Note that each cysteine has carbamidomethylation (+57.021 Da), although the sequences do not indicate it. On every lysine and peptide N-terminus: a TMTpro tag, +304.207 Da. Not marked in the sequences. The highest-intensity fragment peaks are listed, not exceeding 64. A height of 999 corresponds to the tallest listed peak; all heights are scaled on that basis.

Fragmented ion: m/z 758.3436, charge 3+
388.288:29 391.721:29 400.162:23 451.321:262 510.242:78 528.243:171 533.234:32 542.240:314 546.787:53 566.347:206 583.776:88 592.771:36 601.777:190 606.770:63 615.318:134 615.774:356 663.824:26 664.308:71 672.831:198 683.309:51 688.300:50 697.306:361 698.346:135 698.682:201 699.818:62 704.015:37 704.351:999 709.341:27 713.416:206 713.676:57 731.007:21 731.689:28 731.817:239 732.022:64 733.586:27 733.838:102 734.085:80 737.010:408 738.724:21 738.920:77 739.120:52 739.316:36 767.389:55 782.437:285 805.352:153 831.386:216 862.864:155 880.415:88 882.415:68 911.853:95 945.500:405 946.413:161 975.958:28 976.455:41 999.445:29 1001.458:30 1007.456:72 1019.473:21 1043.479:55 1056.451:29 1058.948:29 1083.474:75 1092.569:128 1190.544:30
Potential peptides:
  TYM[Oxidation]DDHFYS[Phospho]FDK | 99%
Mods: oxidation on M3 and phosphorylation on S9
Molecular formula: C88[13C]14H144N17[15N]4O33PS
Precursor mass error: +2.0 ppm
Intensity explained: 65%
Backbone bonds with an ion: 8 of 11
Matched peaks: 391.721 = y4-H3PO4^2 | 400.162 = int. DHF | 451.321 = y1 | 533.234 = b6-H2O^2 | 542.240 = b6^2 | 546.787 = y6-H3PO4^2 | 566.347 = y2 | 606.770 = b7-H2O^2 | 615.318 = y7-H3PO4^2 | 615.774 = b7^2 | 664.308 = y7^2 | 672.831 = y8-H3PO4^2 | 688.300 = b8-H2O^2 | 697.306 = b8^2 | 698.346 = b3-H2O | 713.416 = y3 | 731.817 = b9-H3PO4^2 | 737.010 = precursor-CH4SO^3 | 767.389 = b4-CH4SO | 782.437 = y4-H3PO4 | 805.352 = b10-H3PO4^2 | 831.386 = b4 | 862.864 = b11-H3PO4^2 | 880.415 = y4 | 882.415 = b5-CH4SO | 911.853 = b11^2 | 945.500 = y5-H3PO4 | 946.413 = b5 | 1019.473 = b6-CH4SO | 1043.479 = y5 | 1083.474 = b6 | 1092.569 = y6-H3PO4 | 1190.544 = y6

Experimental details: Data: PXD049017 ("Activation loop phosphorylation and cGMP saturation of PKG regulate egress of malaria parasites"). The sample was taken from Plasmodium falciparum 3D7. Experimental condition: strain: 3D7; material: schizonts; treatment: compound 2 for 2 h then washout for 15 min; extract: phosphopeptides (SMOAC TiO2 and Fe-NTA), high pH reversed-phase fraction; tmt mix: PKG-GFP control, pkg T695A and pkg T695E lines (rapamycin treated), 3 biological x 2 technical replicates; fraction: 4. Digestion: trypsin. Acquisition details: instrument Orbitrap Eclipse, fragmentation CID.